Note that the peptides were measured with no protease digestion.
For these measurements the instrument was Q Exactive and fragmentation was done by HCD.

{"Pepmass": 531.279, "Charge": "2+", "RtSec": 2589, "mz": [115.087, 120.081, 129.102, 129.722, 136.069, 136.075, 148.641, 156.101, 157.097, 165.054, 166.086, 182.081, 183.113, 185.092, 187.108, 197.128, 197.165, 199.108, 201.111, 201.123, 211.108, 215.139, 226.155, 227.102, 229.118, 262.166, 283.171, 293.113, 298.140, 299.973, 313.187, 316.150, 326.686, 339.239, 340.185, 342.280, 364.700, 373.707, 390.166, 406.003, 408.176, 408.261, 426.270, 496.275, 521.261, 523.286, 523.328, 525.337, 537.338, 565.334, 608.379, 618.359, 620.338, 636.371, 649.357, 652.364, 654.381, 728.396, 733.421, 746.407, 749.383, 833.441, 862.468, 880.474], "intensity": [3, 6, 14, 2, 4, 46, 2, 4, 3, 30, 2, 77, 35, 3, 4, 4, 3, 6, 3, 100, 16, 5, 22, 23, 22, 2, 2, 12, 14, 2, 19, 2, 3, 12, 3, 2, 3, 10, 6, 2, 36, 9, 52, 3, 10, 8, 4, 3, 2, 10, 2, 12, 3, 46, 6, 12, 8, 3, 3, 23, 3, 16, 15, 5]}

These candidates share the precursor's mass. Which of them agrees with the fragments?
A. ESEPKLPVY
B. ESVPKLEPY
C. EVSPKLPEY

(C)

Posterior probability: 0.99
Matched peaks: 136.08 = imm Y; 157.10 = SP-CO internal; 182.08 = y1; 185.09 = SP internal; 187.11 = VS internal; 199.11 = PE-CO internal; 201.12 = a2; 211.11 = b2-H2O; 226.16 = PK internal; 227.10 = PE internal; 229.12 = b2; 293.11 = y2-H2O; 298.14 = b3-H2O; 313.19 = SPK internal; 316.15 = b3; 339.24 = PKL internal; 340.19 = LPE internal; 364.70 = y6-H2O^2; 373.71 = y6^2; 390.17 = y3-H2O; 408.18 = y3; 426.27 = SPKL internal; 521.26 = y4; 523.29 = b5-H2O; 565.33 = PKLPE internal; 636.37 = b6-H2O; 649.36 = y5; 654.38 = b6; 728.40 = y6-H2O; 733.42 = b7-H2O; 746.41 = y6; 833.44 = y7; 862.47 = b8-H2O; 880.47 = b8